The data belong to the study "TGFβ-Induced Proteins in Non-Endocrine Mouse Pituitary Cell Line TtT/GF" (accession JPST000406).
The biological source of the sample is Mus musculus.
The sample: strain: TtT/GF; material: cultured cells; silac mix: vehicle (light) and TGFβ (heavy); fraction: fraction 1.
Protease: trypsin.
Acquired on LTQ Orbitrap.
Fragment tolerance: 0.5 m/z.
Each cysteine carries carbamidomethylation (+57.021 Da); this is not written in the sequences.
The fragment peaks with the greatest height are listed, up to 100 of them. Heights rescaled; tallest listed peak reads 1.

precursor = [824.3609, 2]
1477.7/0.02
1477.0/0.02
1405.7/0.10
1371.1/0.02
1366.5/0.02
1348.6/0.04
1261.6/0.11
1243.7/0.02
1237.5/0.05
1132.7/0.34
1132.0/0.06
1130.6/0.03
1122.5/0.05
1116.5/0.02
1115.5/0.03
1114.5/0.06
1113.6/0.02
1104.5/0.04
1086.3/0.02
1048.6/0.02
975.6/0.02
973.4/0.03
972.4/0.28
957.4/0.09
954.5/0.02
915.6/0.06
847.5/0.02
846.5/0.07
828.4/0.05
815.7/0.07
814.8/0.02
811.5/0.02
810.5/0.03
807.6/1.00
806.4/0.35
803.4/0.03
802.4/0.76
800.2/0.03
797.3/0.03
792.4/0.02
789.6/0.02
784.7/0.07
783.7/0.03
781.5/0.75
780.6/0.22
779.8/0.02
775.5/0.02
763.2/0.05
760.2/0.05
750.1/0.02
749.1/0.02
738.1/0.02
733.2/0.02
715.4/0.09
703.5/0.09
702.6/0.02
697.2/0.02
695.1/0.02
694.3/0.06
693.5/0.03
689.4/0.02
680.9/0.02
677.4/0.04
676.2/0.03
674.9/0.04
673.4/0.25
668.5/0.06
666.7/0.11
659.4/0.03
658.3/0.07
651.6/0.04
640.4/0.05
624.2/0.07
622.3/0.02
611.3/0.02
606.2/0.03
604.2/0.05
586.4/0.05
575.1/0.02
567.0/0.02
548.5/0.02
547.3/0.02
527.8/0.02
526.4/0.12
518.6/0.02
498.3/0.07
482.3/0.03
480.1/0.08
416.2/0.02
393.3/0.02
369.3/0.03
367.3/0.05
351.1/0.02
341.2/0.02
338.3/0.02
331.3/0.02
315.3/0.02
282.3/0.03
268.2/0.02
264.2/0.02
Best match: ELGSECGIEFDEEK[Label:13C(6)]
Certainty: 99%
Modified residues: a heavy SILAC label on K14
Elemental formula: C62[13C]6H104N16O29S
Share of listed intensity explained: 40%
From protein: Dolichyl-diphosphooligosaccharide--protein glycosyltransferase 48 kDa subunit (Ddost, O54734)
Species: Mus musculus
Order not fixed by the main ion series: E1-L2, E13-K14
Peaks accounted for:
526.4 → y4
673.4 → y5
802.4 → y6
915.6 → y7
972.4 → y8
1132.7 → y9
1261.6 → y10
674.9 → y11 2+
1405.7 → y12
703.5 → y12 2+
846.5 → b8
1122.5 → b10
1237.5 → b11
1366.5 → b12
264.2 → y2-H2O
393.3 → y3-H2O
369.3 → b4-H2O
498.3 → b5-H2O
658.3 → b6-H2O
715.4 → b7-H2O
828.4 → b8-H2O
957.4 → b9-H2O
1104.5 → b10-H2O
659.4 → b6-H2O M+1
803.4 → y6 M+1
847.5 → b8 M+1
973.4 → y8 M+1